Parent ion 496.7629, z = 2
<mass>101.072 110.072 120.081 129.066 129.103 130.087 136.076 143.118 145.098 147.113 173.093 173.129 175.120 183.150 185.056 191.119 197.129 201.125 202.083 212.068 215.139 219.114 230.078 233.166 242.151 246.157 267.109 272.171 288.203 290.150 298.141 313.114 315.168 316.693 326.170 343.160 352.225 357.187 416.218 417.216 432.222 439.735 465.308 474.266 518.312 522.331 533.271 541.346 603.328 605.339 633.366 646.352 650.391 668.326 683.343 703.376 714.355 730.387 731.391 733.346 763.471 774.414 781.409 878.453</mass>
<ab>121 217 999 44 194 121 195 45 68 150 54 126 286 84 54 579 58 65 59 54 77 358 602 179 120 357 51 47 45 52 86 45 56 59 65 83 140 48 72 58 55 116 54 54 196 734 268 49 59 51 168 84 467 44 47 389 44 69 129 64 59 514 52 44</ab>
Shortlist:
1. AFAGLTADAR, probability 99%
Modified residues: none
Formula: C43H69N13O14
Explained intensity: 45%
Bonds covered: 7 of 9
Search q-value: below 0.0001
Neutral mass: 991.511 Da
Residues the ladder does not order: A1-F2, A7-D8
Peaks accounted for: 175.120 y1, 246.157 y2, 432.222 y4, 533.271 y5, 646.352 y6, 703.376 y7, 774.414 y8, 219.114 b2, 290.150 b3, 315.168 y6-NH3²⁺, 191.119 a2, 101.072 int AG-CO, 129.066 int AG, 145.098 int TA-CO, 173.093 int TA, 197.129 int LT-H2O, 215.139 int LT, 242.151 int AGL, 120.081 F immonium

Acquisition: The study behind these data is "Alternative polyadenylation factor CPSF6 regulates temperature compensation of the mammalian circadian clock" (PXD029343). The sample originates from Homo sapiens. Conditions of this sample: strain: U-2 OS; material: cells. The proteins had been digested by trypsin. Acquisition: HCD on Q Exactive HF.